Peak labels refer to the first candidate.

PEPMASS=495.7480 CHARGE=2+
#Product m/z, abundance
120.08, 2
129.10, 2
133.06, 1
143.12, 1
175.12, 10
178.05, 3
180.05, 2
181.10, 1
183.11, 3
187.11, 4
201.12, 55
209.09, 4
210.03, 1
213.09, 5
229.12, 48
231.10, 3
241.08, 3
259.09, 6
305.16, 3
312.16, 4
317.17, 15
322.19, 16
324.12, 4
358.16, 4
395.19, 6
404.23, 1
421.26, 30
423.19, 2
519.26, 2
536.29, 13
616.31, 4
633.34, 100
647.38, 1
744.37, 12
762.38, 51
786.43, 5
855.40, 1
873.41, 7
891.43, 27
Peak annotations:
m/z 175.12: y1 +R
m/z 322.19: y2 +F
m/z 421.26: y3 +V
m/z 536.29: y4 +D
m/z 633.34: y5 +P
m/z 317.17: y5++
m/z 762.38: y6 +E
m/z 891.43: y7 +E
m/z 229.12: b2 +VE
m/z 358.16: b3 +E
m/z 305.16: y2-NH3
m/z 404.23: y3-NH3
m/z 519.26: y4-NH3
m/z 616.31: y5-NH3
m/z 744.37: y6-H2O
m/z 873.41: y7-H2O
m/z 201.12: a2
m/z 213.09: int(PD)
m/z 231.10: int(EE-CO)
m/z 241.08: int(EE-H2O)
m/z 259.09: int(EE)
m/z 312.16: int(PDV)
m/z 120.08: imm F
Likeliest peptide: VEEPDVFR [high, 99%]
Modifications: none
Chemical formula: C44H67N11O15
Mass error: -0.4 ppm
Intensity explained: 91%
Bonds covered: 7 of 7
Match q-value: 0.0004
From protein: Malto-oligosyltrehalose synthase (treY, Q1Q1C4)
Position in protein: 316-323
Protein's organism: Kuenenia stuttgartiensis
Precursor neutral mass: 989.481 Da

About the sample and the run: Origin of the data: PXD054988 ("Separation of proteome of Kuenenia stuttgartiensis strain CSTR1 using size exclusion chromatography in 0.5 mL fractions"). The sample under study is from Candidatus Kuenenia stuttgartensis. The sample: run type: fraction series; strain: CSTR1; material: cell extract; extract: size exclusion fraction F4 (0.5 mL); fraction: F4. Protein cleavage by trypsin. The spectra come from Orbitrap Fusion, and fragmentation was by HCD.